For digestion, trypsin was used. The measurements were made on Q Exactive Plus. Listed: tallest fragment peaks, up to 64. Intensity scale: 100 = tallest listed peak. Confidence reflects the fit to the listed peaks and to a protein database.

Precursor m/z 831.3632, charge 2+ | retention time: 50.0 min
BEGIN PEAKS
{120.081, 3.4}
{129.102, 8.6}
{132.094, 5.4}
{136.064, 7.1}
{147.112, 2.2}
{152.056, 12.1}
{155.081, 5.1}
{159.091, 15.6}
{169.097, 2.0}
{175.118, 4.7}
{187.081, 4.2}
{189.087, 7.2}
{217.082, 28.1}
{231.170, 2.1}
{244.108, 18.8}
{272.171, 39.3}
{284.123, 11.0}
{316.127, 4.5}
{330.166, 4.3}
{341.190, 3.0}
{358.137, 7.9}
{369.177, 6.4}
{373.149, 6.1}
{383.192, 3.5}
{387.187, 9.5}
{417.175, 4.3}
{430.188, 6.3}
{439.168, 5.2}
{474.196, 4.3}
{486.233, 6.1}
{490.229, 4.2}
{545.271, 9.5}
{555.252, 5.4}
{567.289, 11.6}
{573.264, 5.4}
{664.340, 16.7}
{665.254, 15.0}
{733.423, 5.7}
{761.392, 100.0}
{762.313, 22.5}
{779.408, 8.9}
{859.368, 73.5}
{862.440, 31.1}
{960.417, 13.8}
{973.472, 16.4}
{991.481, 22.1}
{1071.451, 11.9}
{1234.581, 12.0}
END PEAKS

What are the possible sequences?
#1 SEIGWETPPPES(+79.97)PR, probability 0.99

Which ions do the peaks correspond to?
159.091 (imm(W)), 175.118 (y1), 189.087 (a2), 217.082 (b2), 244.108 (GW internal), 272.171 (y2), 316.127 (WE internal), 330.166 (b3), 341.190 (y3-H3PO4), 369.177 (b4-H2O), 373.149 (GWE internal), 387.187 (b4), 417.175 (WET internal), 430.188 (y7^2), 439.168 (y3), 474.196 (GWET internal), 486.233 (EIGW internal), 545.271 (a5), 555.252 (b5-H2O), 567.289 (y5-H3PO4), 573.264 (b5), 664.340 (y6-H3PO4), 761.392 (y7-H3PO4), 762.313 (y6), 859.368 (y7), 862.440 (y8-H3PO4), 960.417 (y8), 991.481 (y9-H3PO4), 1071.451 (y9-H2O), 1234.581 (y11-H3PO4)

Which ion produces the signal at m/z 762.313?
Ion y6 is the peak at m/z 762.313: the last 6 residues (PPESPR), charge 1+.

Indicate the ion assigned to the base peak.
For m/z 761.392, the assignment is y7-H3PO4: the last 7 residues (PPPESPR), charge 1+ after loss of phosphoric acid.

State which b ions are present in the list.
b2, b3, b4 and b5.

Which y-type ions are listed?
y1, y2, y3, y6, y7 and y8.